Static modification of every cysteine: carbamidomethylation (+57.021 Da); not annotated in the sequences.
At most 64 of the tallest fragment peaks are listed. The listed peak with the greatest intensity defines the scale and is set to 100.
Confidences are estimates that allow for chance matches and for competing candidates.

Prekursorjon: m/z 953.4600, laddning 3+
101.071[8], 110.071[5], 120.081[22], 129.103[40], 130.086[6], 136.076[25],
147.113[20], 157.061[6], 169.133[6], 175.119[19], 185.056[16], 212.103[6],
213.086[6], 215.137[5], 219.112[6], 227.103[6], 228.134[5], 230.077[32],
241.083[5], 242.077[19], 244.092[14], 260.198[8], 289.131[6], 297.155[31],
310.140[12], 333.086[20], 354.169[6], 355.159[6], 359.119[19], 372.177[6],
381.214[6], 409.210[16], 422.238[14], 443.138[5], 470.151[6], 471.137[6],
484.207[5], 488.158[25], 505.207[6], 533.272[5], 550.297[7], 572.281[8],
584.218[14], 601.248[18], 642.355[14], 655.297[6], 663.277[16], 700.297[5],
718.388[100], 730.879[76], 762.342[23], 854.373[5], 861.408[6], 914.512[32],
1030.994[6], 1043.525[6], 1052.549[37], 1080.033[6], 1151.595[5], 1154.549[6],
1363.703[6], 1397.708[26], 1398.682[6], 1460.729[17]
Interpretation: NN(deam)EELVVSASCKEPEQEPVPAQFQK
Assignment confidence: 75%
Lower-ranked matches: N(deam)NEELVVSASCKEPEQEPVPAQFQK (15%)
These differ only in where the modification sits.
From protein: Zinc finger protein 512 (ZNF512, Q96ME7)
Labelled peaks (best match):
718.388: y6
129.103: y1-18
230.077: b2
914.512: y8
297.155: internal PAQ
1397.708: y12
488.158: b4
120.081: Imm-F
147.113: y1
359.119: b3
601.248: b5
584.218: b5-17
422.238: y3
572.281: internal PAQFQ
101.071: Imm-Q
550.297: y4
130.086: y1-17
471.137: b4-17
505.207: internal SCKE
470.151: b4-18
1080.033: y19(2+)
372.177: internal EEL
355.159: internal PEQ
533.272: y4-17
484.207: internal EPEQ

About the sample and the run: The analysed material came from Homo sapiens. Protease for the digest: trypsin. Which fragmentation method? HCD.